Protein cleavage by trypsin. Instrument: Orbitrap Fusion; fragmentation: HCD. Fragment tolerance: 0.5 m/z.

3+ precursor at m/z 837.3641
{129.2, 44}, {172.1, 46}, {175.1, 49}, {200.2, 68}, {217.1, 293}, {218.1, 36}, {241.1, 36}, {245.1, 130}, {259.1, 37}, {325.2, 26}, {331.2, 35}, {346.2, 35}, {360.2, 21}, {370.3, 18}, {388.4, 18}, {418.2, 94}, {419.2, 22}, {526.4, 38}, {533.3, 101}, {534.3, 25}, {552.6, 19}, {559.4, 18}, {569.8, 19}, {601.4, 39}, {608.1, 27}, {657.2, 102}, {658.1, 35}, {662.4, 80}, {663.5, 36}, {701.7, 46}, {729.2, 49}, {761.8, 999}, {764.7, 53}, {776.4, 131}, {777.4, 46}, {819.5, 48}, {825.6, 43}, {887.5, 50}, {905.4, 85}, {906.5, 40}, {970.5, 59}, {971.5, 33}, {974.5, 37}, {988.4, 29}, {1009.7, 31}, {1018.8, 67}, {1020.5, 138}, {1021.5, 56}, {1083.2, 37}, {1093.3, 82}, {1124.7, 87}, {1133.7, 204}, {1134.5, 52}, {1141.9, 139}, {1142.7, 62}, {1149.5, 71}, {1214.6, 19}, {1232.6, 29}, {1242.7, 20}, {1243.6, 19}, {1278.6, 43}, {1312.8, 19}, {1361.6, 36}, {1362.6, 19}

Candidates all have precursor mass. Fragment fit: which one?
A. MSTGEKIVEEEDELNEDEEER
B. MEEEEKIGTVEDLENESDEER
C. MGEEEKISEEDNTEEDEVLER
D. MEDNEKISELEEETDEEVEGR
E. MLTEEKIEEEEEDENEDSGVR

Candidate E.

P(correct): 0.99
Peaks accounted for:
a2+ 217.1
y19++ 1133.7
y9+ 1020.5
y7+ 776.4
b2+ 245.1
y5+ 533.3
y4+ 418.2
y19-H2O++ 1124.7
y8+ 905.4
y6+ 662.4
y10+ 1149.5
y9+ isotope 1021.5
y8-H2O+ 887.5
y1+ 175.1
y7+ isotope 777.4
y11+ 1278.6
y8+ isotope 906.5
y18++ 1083.2
b8+ 974.5
y6+ isotope 663.5
b11+ 1361.6
y3+ 331.2
b3+ 346.2
b10+ 1232.6
y5+ isotope 534.3
y4+ isotope 419.2
b11+ isotope 1362.6